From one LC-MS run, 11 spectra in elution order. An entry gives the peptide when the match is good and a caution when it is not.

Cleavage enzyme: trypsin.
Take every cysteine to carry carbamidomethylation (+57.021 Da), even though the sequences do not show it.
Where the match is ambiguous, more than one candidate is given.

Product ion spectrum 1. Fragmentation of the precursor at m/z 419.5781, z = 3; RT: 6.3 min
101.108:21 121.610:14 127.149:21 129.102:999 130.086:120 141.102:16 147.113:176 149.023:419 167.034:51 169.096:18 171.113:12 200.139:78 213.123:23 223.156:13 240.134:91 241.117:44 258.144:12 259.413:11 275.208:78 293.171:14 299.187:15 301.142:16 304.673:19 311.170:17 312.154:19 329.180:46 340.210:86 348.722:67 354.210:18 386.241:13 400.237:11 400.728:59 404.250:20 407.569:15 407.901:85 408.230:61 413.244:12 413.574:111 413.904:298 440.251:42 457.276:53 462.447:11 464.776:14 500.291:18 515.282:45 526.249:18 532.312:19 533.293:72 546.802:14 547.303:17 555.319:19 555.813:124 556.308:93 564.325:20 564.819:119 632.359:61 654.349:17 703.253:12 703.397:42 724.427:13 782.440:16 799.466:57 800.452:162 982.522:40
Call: KEAKPAVEQ[+0.9840]KK
Confidence: near certain
Runners-up: -
Mods: deamidation on Q9; Elemental formula: C55H97N15O18; Precursor error: -0.9 ppm; Share of listed intensity explained: 75%; Residues the ladder does not order: none
Fragment matches: a1 101.108; y1-H2O 129.102; y1-NH3 130.086; int. PA-CO 141.102; y1 147.113; int. PA 169.096; int. AV 171.113; int. AK 200.139; b2-H2O 240.134; b2-NH3 241.117; b2 258.144; y2 275.208; b6-NH3^2+ 304.673; b3-H2O 311.170; b3-NH3 312.154; b3 329.180; b7-NH3^2+ 354.210; y3-H2O 386.241; y7^2+ 400.728; y3 404.250; prec-H2O^3+ 413.574; prec-NH3^3+ 413.904; b4-NH3 440.251; b4 457.276; y8^2+ 464.776; y9^2+ 500.291; y4-H2O 515.282; int. PAVEQ[+0.9840] 526.249; y4 533.293; b10-H2O^2+ 546.802; b10-NH3^2+ 547.303; b10^2+ 555.813; y10-NH3^2+ 556.308; y10^2+ 564.819; y5 632.359; int. PAVEQ[+0.9840]K 654.349; y6 703.397; b7 724.427; y7-H2O 782.440; y7 800.452; b9 982.522

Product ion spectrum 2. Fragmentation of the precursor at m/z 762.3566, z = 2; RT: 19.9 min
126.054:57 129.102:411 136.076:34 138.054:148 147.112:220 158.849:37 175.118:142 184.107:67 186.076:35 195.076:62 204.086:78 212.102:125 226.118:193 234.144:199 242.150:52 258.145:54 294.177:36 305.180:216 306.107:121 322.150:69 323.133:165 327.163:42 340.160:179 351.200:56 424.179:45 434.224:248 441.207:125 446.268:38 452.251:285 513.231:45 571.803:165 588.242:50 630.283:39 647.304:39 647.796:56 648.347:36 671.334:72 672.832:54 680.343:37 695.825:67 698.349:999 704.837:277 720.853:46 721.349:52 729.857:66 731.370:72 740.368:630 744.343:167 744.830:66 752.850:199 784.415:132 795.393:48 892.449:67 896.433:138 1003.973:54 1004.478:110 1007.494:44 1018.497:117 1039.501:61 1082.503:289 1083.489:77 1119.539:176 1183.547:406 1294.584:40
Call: NPQTGETM[+15.9949]TIEASK at M+1
Confidence: near certain
Runners-up: -
Mods: oxidation on M8; Elemental formula: C61H103N17O26S; Share of listed intensity explained: 47%; Residues the ladder does not order: G5-E6, T9-I10
Fragment matches: y1-H2O 129.102; y1 147.112; a2 184.107; b2-NH3 195.076; b2 212.102; y2 234.144; y3 305.180; b3-H2O 322.150; b3-NH3 323.133; int. PQT 327.163; b3 340.160; b4-NH3 424.179; y4 434.224; b4 441.207; int. PQTGE 513.231; y12-H2O^2+ 647.304; y12-NH3^2+ 647.796; y6 648.347; y13-CH4SO^2+ 672.832; y13-H2O^2+ 695.825; y13^2+ 704.837; prec-CH4SO^2+ 729.857; prec-H2O^2+ 752.850; y7 795.393; y8 896.433; y10-CH4SO 1018.497; y10 1082.503; y11 1183.547; y12-NH3 1294.584

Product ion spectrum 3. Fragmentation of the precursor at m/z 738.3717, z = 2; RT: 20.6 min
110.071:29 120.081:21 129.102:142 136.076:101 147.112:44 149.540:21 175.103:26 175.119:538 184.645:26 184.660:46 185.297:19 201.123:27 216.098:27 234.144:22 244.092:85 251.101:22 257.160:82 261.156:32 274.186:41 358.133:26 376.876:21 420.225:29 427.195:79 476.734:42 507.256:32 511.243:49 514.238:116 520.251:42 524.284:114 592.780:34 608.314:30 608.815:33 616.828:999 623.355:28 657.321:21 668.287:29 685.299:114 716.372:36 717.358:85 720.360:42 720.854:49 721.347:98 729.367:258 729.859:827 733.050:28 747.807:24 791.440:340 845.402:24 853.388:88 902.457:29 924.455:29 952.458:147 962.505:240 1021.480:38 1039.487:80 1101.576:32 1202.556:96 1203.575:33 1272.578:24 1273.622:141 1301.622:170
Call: NQ[+0.9840]NRGNPAVSYVR
Confidence: likely
Runners-up: N[+0.9840]QNRGNPAVSYVR [long shot]
Fragment matches for the first candidate: Imm-Y 136.076; y1 175.119; a2 216.098; b2 244.092; int. SY 251.101; y2-NH3 257.160; y2 274.186; b3 358.133; y3-NH3 420.225; b8^2+ 427.195; b9^2+ 476.734; y4-NH3 507.256; b10-H2O^2+ 511.243; b4 514.238; b10^2+ 520.251; y4 524.284; b11-H2O^2+ 592.780; y11-NH3^2+ 608.314; y11-NH3^2+ isotope 608.815; y11^2+ 616.828; y5 623.355; b6 685.299; prec-H2O^2+ 729.367; prec-NH3^2+ 729.859; y7 791.440; b8 853.388; b9 952.458; y9 962.505; b10-H2O 1021.480; b10 1039.487; y10-NH3 1101.576; b11 1202.556; a12 1273.622; b12 1301.622

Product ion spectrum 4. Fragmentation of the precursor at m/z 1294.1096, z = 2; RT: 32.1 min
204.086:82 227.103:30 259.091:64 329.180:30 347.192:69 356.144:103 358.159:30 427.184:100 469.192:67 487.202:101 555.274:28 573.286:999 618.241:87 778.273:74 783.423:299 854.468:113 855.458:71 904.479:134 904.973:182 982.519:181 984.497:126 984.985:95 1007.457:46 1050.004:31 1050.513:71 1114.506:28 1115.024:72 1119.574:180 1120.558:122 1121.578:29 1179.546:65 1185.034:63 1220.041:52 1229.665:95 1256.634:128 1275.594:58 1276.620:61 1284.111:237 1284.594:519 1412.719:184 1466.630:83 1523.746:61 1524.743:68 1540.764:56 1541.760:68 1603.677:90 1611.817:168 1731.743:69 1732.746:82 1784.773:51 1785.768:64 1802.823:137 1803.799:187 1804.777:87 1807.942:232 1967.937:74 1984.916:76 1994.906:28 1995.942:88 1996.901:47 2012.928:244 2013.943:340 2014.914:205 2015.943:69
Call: EVEEMCPVAQGVHHGAAPIPEEAK at M+2
Confidence: near certain
Runners-up: -
Mods: only the fixed ones; Elemental formula: C110H173N31O37S2; Share of listed intensity explained: 76%; Residues the ladder does not order: E1-E3, P7-V8, G11-V12, G15-A16, P18-I19, P20-E21, E22-A23
Fragment matches: int. PE 227.103; int. EE 259.091; y3-H2O 329.180; y3 347.192; int. PEE 356.144; b3 358.159; int. PEEA 427.184; b4-H2O 469.192; b4 487.202; y5-H2O 555.274; y5 573.286; b5 618.241; b6 778.273; y7 783.423; y8 854.468; y18^2+ 904.479; y18^2+ isotope 904.973; y10 982.519; y19^2+ 984.497; y20^2+ 1050.004; y20^2+ isotope 1050.513; y11 1119.574; b23^2+ 1220.041; y12 1256.634; prec-H2O^2+ 1284.111; prec-NH3^2+ 1284.594; y14 1412.719; b13 1466.630; y15-NH3 1523.746; y15-NH3 isotope 1524.743; y15 1540.764; y15 isotope 1541.760; b14 1603.677; y16 1611.817; b16 1731.743; b16 isotope 1732.746; b17-H2O 1784.773; b17-NH3 1785.768; y18 1807.942; b19-H2O 1994.906; b19 2012.928; b19 isotope 2013.943

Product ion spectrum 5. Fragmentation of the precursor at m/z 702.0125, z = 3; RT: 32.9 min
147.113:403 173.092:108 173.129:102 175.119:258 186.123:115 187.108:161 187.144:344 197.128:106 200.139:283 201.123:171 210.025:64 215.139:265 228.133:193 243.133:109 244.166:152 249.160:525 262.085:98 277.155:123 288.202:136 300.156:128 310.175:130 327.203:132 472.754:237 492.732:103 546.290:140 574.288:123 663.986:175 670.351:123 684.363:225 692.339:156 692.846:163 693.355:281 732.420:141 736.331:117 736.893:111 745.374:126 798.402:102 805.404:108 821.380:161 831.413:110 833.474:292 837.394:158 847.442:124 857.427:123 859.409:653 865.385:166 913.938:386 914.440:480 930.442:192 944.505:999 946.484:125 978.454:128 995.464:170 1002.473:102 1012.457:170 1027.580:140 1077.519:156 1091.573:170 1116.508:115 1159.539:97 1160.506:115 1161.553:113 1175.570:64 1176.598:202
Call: LYGKDCQFFPDKVQTEK at M+1
Confidence: near certain
Runners-up: -
Mods: only the fixed ones; Elemental formula: C95H143N23O29S; Share of listed intensity explained: 39%; Residues the ladder does not order: G3-K4, D5-Q7, K12-T15
Fragment matches: y1 147.113; a2 249.160; b2 277.155; y8^2+ 472.754; y9^2+ 546.290; y16^3+ 663.986; y6 732.420; y13^2+ 821.380; a7 837.394; y7 847.442; b7 865.385; y15^2+ 913.938; b15^2+ 914.440; y8 944.505; y16^2+ 995.464; b8 1012.457; y9 1091.573

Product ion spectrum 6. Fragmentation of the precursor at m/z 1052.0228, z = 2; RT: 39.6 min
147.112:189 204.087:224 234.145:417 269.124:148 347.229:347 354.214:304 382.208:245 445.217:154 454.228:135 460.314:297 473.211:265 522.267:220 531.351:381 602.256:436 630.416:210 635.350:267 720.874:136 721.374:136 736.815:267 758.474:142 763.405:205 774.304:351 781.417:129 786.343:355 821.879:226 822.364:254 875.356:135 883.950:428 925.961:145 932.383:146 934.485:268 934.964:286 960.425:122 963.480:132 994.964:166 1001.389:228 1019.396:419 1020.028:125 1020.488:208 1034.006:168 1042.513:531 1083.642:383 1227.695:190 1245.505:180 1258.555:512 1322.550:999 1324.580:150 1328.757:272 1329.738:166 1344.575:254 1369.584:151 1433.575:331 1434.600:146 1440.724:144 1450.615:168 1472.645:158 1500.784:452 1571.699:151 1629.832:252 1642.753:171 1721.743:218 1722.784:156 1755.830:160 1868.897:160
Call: YATHEGDTGSPEVQVALLSK at M+1
Confidence: near certain
Runners-up: -
Mods: none; Elemental formula: C91H144N24O33; Share of listed intensity explained: 60%; Residues the ladder does not order: Y1-A2, G6-D7, P11-E12
Fragment matches: y1 147.112; y2 234.145; y3 347.229; a4 445.217; int. PEVQ 454.228; y4 460.314; b4 473.211; y5 531.351; b5 602.256; y6 630.416; b14^2+ 736.815; y7 758.474; b7 774.304; b15^2+ 786.343; b16^2+ 821.879; b8 875.356; y17^2+ 883.950; b18-H2O^2+ 925.961; b9 932.383; y18^2+ 934.485; b18^2+ 934.964; b10-H2O 1001.389; b10 1019.396; prec-H2O^2+ 1042.513; y10 1083.642; y12 1227.695; b12 1245.505; y13 1328.757; b13 1344.575; b14 1472.645; y15 1500.784; b15 1571.699; y16 1629.832; b16 1642.753; b17 1755.830; b18 1868.897

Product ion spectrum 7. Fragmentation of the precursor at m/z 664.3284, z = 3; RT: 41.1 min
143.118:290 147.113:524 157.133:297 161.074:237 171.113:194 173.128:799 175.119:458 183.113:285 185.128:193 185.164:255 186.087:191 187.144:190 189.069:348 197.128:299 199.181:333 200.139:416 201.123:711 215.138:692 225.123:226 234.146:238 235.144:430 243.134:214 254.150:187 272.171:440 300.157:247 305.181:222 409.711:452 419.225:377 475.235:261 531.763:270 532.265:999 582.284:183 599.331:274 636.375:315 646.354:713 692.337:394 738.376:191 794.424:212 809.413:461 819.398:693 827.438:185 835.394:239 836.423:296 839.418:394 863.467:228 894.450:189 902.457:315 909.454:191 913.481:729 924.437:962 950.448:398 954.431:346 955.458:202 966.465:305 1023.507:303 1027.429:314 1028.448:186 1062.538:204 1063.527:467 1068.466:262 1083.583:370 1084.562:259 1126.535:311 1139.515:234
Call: QVAIHSAEMVDYLNNTGK at M+1
Confidence: very likely
Runners-up: -
Mods: none; Elemental formula: C85H136N24O29S; Share of listed intensity explained: 25%; Residues the ladder does not order: Q1-E8, L13-N14, T16-G17
Fragment matches: y1 147.113; a2 200.139; y3 305.181; b8-H2O^2+ 409.711; y4 419.225; b9-H2O^2+ 475.235; y6 646.354; y7 809.413; b8-NH3 819.398; b8 836.423; y8 924.437; y9 1023.507

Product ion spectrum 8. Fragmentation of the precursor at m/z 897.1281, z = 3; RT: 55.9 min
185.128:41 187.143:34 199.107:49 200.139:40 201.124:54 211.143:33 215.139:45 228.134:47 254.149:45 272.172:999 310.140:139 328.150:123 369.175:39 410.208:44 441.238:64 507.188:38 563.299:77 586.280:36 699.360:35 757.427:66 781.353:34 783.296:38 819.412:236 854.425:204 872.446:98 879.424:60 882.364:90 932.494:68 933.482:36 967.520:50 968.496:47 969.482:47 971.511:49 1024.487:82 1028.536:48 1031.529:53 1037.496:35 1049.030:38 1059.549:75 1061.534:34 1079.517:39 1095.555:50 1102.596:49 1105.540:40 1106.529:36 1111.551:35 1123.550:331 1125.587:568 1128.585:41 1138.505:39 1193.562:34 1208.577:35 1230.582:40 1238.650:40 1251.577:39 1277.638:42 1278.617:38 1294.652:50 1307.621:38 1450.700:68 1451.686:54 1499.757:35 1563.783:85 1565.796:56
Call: KIPM[+15.9949]FDFEVPTELPGVDSGILDPR at M+1
Confidence: very likely
Runners-up: KIP[+15.9949]MFDFEVPTELPGVDSGILDPR at M+1 [long shot]
Mods: oxidation on M4; Elemental formula: C122H190N28O38S; Share of listed intensity explained: 64%; Residues the ladder does not order: K1-E8, P10-E12, S18-D22, P23-R24
Fragment matches for the first candidate: int. PT 199.107; int. IP 211.143; int. PGV 254.149; y2 272.172; int. PTE-H2O 310.140; int. PTE 328.150; int. PGVD 369.175; int. PM[+15.9949]FD 507.188; y11^2+ 563.299; y7 757.427; y8-H2O 854.425; y8 872.446; y9 971.511; b8 1024.487; y10 1028.536; b9-CH4SO 1059.549; a9 1095.555; b9-H2O 1105.540; b9-NH3 1106.529; b9 1123.550; y11 1125.587; y12 1238.650; b12 1450.700; b13 1563.783; y15 1565.796

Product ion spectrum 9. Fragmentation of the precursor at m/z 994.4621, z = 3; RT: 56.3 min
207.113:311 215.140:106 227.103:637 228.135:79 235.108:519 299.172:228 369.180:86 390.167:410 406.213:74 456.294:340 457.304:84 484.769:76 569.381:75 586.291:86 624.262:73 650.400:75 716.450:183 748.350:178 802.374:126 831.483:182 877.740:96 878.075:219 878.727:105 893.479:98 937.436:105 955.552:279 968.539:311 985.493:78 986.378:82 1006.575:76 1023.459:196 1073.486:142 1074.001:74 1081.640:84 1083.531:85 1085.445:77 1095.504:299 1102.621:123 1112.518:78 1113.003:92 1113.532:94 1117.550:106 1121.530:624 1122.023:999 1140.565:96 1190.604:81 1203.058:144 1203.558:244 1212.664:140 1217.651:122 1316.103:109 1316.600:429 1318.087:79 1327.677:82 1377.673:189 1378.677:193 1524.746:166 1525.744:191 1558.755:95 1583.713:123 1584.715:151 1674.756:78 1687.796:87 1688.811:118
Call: AYIPEYPVGDAEDCADMIHDFLPIAR at M+3
Confidence: near certain
Runners-up: -
Mods: only the fixed ones; Elemental formula: C133H196N32O42S2; Share of listed intensity explained: 56%; Residues the ladder does not order: A1-Y2, P4-E5, P7-V8, G9-D10, A11-D13, C14-A15, P23-R26
Fragment matches: a2 207.113; b2 235.108; int. PVGD 369.180; int. PEY 390.167; y4 456.294; y8^2+ 484.769; y5 569.381; int. PEYPV 586.291; y6 716.450; y7 831.483; y23^3+ 877.740; y23^3+ isotope 878.075; y16^2+ 937.436; y8 968.539; y18^2+ 1023.459; y9 1081.640; y20-H2O^2+ 1112.518; y20-NH3^2+ 1113.003; y20^2+ 1121.530; y20^2+ isotope 1122.023; y21^2+ 1203.058; y21^2+ isotope 1203.558; y10 1212.664; y23^2+ 1316.103; y23^2+ isotope 1316.600; y11 1327.677; y13 1558.755

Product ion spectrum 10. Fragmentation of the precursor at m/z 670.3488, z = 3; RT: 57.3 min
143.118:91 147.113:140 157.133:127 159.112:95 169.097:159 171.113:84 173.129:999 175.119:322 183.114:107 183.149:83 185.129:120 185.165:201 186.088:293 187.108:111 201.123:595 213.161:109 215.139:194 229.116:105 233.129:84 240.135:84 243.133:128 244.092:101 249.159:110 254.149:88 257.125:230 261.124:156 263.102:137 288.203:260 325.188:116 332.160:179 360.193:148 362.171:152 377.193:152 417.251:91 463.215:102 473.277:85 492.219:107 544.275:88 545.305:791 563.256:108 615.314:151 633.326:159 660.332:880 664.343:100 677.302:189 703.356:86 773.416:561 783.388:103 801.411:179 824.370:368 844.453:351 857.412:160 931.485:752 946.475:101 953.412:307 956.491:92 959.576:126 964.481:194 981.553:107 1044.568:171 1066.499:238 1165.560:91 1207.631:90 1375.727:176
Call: TVFDVAPAYLSALDGAELR at M+1
Confidence: near certain
Runners-up: -
Mods: none; Elemental formula: C91H142N22O29; Share of listed intensity explained: 67%; Residues the ladder does not order: T1-V2, F3-D4, V5-A6, P7-A8, G15-E17
Fragment matches: int. VA-CO 143.118; int. AL-CO 157.133; int. AP 169.097; int. VA 171.113; a2 173.129; y1 175.119; b2-H2O 183.114; int. AL 185.129; b2 201.123; int. EL-CO 215.139; int. LD 229.116; int. APA 240.135; int. EL 243.133; int. DGA 244.092; int. FD 263.102; y2 288.203; int. PAY 332.160; int. VFD 362.171; b4 463.215; b5-H2O 544.275; y5 545.305; b6-H2O 615.314; b6 633.326; y6 660.332; prec-NH3^3+ 664.343; y7 773.416; b8 801.411; y8 844.453; y9 931.485; b9-H2O 946.475; b9 964.481; y10 1044.568; y11 1207.631; y13 1375.727

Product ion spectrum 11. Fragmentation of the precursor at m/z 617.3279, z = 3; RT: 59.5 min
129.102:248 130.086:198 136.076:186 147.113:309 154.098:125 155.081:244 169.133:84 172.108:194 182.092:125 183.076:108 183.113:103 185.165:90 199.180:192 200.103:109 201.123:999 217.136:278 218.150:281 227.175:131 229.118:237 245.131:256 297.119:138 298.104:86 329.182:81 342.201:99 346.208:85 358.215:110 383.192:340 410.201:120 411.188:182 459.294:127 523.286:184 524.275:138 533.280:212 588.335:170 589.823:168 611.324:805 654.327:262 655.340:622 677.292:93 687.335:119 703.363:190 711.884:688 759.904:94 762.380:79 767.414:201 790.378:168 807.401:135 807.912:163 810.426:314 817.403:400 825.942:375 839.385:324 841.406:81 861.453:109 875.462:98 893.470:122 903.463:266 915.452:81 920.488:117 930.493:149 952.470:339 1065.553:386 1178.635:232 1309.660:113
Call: not identified